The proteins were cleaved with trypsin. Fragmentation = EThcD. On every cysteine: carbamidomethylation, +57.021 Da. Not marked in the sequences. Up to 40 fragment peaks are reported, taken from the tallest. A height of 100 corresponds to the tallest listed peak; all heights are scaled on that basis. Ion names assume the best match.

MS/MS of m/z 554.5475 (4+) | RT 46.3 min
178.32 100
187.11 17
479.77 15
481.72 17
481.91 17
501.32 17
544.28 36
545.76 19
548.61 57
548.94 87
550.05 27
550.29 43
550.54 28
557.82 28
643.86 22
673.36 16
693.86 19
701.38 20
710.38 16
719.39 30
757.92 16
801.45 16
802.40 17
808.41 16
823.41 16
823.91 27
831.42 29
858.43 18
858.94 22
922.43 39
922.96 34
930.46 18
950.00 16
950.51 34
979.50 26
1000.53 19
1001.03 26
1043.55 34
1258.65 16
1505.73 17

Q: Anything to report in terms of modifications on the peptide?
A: Modifications to report: none.

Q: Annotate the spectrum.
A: 501.32 is z4, 479.77 is z8++, 557.82 is z9++ +R, 643.86 is z11++ +AT, 701.38 is z12++ +D, 757.92 is z13++ +L, 950.00 is z16++ +QQQ, 1000.53 is z17++ +T, 930.46 is c8, 1258.65 is c11 +ATR, 693.86 is c12++ +Q, 858.43 is c15++ +DIT, 922.96 is c16++ +E, 979.50 is c17++ +L, 1043.55 is c18++ +K, 550.05 is parent-H2O++++, 550.29 is parent-NH3++++, 550.54 is parent-NH3++++ isotope, 858.94 is c15++ isotope, 950.51 is z16++ isotope, 1001.03 is z17++ isotope

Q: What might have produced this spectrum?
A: AQTQQQLDATRQDITELKK (confidence 99%)

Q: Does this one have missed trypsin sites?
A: Cleavage was missed after R11 and K18, for a total of 2.

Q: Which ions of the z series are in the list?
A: z4, z8, z9, z11, z12, z13, z16 and z17.